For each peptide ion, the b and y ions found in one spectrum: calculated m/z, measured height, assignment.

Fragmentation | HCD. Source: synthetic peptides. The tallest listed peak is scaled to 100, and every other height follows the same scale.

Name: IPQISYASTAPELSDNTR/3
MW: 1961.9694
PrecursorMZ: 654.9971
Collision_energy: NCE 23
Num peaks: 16
339.203 2 b3
390.210 3 y3
466.228 100 y8^2
501.746 12 y9^2
505.237 6 y4
592.269 15 y5
702.382 3 b6
705.353 8 y6
773.419 6 b7
834.395 3 y7
860.451 2 b8
931.448 67 y8
961.499 6 b9
1002.485 2 y9
1032.536 27 b10
1258.631 5 b12

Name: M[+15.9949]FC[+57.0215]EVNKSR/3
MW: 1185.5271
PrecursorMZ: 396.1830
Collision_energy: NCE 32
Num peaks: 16
175.119 57 y1
195.627 5 y3^2
252.648 19 y4^2
262.151 92 y2
295.111 8 b2
302.182 16 y5^2
366.704 10 y6^2
390.246 66 y3
446.719 42 y7^2
455.142 6 b3
504.289 100 y4
520.253 8 y8^2
584.184 3 b4
603.357 39 y5
732.400 27 y6
892.431 8 y7

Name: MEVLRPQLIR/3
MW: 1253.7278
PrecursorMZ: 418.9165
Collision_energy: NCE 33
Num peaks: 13
175.119 29 y1
201.147 1 y3^2
261.090 14 b2
288.203 2 y2
313.703 5 y5^2
360.159 1 b3
391.753 5 y6^2
401.287 2 y3
448.295 29 y7^2
497.830 100 y8^2
529.346 1 y4
562.351 97 y9^2
626.398 27 y5

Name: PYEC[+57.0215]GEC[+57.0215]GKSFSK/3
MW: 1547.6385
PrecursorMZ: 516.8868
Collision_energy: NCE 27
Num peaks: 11
147.113 15 y1
234.145 10 y2
261.123 17 b2
390.166 9 b3
407.200 15 y7^2
468.245 10 y4
580.247 41 y10^2
644.768 100 y11^2
653.362 11 y6
726.300 87 y12^2
813.392 15 y7

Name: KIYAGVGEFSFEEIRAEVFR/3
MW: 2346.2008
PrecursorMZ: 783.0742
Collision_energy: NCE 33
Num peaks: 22
175.119 42 y1
242.186 12 b2
322.187 4 y2
405.250 3 b3
421.256 7 y3
445.764 8 y7^2
476.287 6 b4
510.285 4 y8^2
533.308 4 b5
574.807 2 y9^2
621.336 5 y5
632.377 4 b6
648.341 10 y10^2
691.857 7 y11^2
765.391 20 y12^2
829.912 8 y13^2
858.423 48 y14^2
907.957 16 y15^2
936.468 57 y16^2
971.987 52 y17^2
1053.518 100 y18^2
1110.060 26 y19^2

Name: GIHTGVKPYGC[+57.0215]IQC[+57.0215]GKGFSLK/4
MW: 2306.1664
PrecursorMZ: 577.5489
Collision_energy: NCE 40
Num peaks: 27
147.113 100 y1
171.113 26 b2
246.150 4 y7^3
260.197 15 y2
308.172 53 b3
342.180 5 y9^3
347.229 21 y3
409.219 24 b4
448.737 6 y8^2
452.225 9 y12^3
466.241 23 b5
494.297 8 y4
551.319 42 y5
565.309 17 b6
585.790 9 b11^2
586.292 6 b16^3
649.323 7 y11^2
667.341 6 y18^3
677.834 7 y12^2
679.414 8 y6
736.435 21 y7
759.366 12 y13^2
807.892 9 y14^2
896.466 37 y8
1024.496 7 b19^2
1024.524 7 y9
1137.609 7 y10

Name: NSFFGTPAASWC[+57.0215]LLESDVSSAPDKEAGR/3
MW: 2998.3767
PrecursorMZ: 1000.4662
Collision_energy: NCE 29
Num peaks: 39
175.119 2 y1
202.082 23 b2
232.140 4 y2
303.178 9 y3
349.151 64 b3
386.701 3 y7^2
432.220 5 y4
496.219 6 b4
509.252 2 y10^2
553.241 3 b5
558.786 2 y11^2
560.315 14 y5
616.299 1 y12^2
654.288 7 b6
659.815 2 y13^2
675.342 2 y6
724.337 2 y14^2
772.395 28 y7
780.879 3 y15^2
837.421 2 y16^2
843.432 8 y8
917.436 6 y17^2
930.464 9 y9
1010.476 8 y18^2
1017.496 19 y10
1053.992 14 y19^2
1089.510 10 y20^2
1116.564 18 y11
1125.029 4 y21^2
1173.555 100 y22^2
1224.079 9 y23^2
1231.591 8 y12
1252.590 32 y24^2
1318.623 17 y13
1326.124 19 y25^2
1447.666 12 y14
1560.750 7 y15
1673.834 4 y16
1833.865 4 y17